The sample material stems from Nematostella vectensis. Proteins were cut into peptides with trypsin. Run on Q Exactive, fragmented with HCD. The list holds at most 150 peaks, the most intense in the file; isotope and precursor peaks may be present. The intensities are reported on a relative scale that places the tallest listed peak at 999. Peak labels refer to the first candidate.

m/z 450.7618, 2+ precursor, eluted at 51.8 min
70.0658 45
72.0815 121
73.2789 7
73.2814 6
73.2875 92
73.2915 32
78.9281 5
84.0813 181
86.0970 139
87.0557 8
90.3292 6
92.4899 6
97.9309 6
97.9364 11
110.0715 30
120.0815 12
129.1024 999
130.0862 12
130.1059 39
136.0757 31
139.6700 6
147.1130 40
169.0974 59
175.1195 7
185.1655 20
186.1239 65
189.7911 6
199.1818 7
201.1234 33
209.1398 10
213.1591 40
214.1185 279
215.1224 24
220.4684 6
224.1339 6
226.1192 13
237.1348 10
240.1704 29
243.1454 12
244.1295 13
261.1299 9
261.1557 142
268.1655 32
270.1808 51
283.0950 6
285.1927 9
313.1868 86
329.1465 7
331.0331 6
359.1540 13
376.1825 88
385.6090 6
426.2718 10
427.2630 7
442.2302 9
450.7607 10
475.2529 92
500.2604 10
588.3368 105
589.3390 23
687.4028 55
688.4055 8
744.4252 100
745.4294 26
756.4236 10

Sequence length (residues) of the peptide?
It contains 8 residues.

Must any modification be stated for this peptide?
The answer is yes: carbamidomethylation on the N-terminus.

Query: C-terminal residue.
Lysine, written K.

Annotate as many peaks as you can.
y_1	147.1130
y_2	261.1557
y_3	376.1825
y_4	475.2529
y_5	588.3368
y_6	687.4028
y_7	744.4252
b_2	214.1185
b_3	313.1868
b_4	426.2718
y_1-17	130.0862
y_2-18	243.1454
y_2-17	244.1295
y_3-17	359.1540
a_1	129.1024
a_2	186.1239
a_3	285.1927
parent(2+)	450.7607
int. VL-28	185.1655
int. VL	213.1591
int. GVL	270.1808
int. VDN	329.1465
int. LVDN	442.2302
imm(V)	72.0815
imm(K-17)	84.0813
imm(L/I)	86.0970
imm(N)	87.0557
a_1 iso1	130.1059
b_2 iso1	215.1224
y_5 iso1	589.3390
y_6 iso1	688.4055
y_7 iso1	745.4294

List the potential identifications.
[+57.0215]-VGVLVDNK 0.90